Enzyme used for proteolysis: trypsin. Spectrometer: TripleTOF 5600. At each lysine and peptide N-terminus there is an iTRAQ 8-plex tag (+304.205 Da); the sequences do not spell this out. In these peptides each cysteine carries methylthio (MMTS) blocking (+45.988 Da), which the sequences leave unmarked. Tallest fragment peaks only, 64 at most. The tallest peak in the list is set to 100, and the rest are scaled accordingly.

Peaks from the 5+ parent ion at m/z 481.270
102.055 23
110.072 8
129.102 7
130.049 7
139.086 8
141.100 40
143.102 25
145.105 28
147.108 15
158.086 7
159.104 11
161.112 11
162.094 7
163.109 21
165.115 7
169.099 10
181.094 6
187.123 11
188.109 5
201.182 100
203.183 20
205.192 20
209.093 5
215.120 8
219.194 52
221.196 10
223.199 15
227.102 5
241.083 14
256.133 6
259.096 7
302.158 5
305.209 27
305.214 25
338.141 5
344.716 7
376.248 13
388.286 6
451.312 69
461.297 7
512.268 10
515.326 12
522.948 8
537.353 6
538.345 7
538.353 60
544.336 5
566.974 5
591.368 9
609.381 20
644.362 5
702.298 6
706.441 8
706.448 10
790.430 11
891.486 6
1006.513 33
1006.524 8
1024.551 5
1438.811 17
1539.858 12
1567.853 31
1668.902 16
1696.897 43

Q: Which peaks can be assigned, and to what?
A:
- Imm-E, 102.055
- cleaved tag, 305.214
- y4-H2O 2+, 344.716
- b1, 376.248
- y1, 451.312
- b2-NH3, 515.326
- y2, 538.353
- y3-H2O, 591.368
- y3, 609.381
- b3-NH3, 644.362
- y4, 706.441
- b4, 790.430
- b5, 891.486
- b6, 1006.513
- b7, 1438.811
- a8, 1539.858
- b8, 1567.853
- a9, 1668.902
- b9, 1696.897

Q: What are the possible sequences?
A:
1. AREETDKEEPASK - very high

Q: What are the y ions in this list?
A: y1, y2, y3 and y4.

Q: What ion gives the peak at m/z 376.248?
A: That peak, m/z 376.248, is b1: the first residue (A), charge 1+.